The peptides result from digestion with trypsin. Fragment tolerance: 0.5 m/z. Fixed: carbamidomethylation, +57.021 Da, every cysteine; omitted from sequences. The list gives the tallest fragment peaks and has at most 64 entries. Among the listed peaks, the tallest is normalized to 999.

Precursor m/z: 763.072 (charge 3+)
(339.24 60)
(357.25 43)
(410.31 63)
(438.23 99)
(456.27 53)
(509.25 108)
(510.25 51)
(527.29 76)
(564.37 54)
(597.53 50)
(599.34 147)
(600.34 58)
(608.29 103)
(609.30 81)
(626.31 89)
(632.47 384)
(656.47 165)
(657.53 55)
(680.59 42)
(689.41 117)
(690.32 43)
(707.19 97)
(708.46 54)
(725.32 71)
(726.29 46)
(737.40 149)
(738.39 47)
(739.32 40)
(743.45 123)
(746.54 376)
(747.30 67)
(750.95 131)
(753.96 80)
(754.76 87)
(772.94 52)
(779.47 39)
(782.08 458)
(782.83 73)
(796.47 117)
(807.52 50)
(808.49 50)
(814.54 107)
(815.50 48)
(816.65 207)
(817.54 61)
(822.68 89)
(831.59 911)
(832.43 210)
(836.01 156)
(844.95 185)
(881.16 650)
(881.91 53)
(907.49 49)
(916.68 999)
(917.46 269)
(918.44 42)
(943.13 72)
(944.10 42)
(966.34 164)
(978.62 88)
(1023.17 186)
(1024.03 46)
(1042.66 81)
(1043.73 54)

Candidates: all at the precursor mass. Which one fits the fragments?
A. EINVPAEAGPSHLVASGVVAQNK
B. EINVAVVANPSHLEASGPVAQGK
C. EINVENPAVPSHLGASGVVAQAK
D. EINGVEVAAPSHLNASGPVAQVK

Option B.

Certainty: 0.99
Assigned peaks: 339.24 -> b3-H2O+, 357.25 -> b3+, 438.23 -> b4-H2O+, 456.27 -> b4+, 509.25 -> b5-H2O+, 527.29 -> b5+, 597.53 -> y12++, 599.34 -> y6+, 600.34 -> y6+ isotope, 626.31 -> b6+, 656.47 -> y7+, 657.53 -> y7+ isotope, 689.41 -> y14++, 708.46 -> b7-NH3+, 737.40 -> b14++ or y15-H2O++, 743.45 -> y8+, 746.54 -> y15++, 779.47 -> b8-NH3+, 782.08 -> y16++, 796.47 -> b8+, 814.54 -> y9+, 815.50 -> y9+ isotope, 816.65 -> b16++, 822.68 -> y17-H2O++, 831.59 -> y17++, 836.01 -> b17-H2O++, 844.95 -> b17++, 881.16 -> y18++, 916.68 -> y19++, 943.13 -> b19++, 966.34 -> y20++, 978.62 -> b20++, 1023.17 -> y21++, 1042.66 -> b21++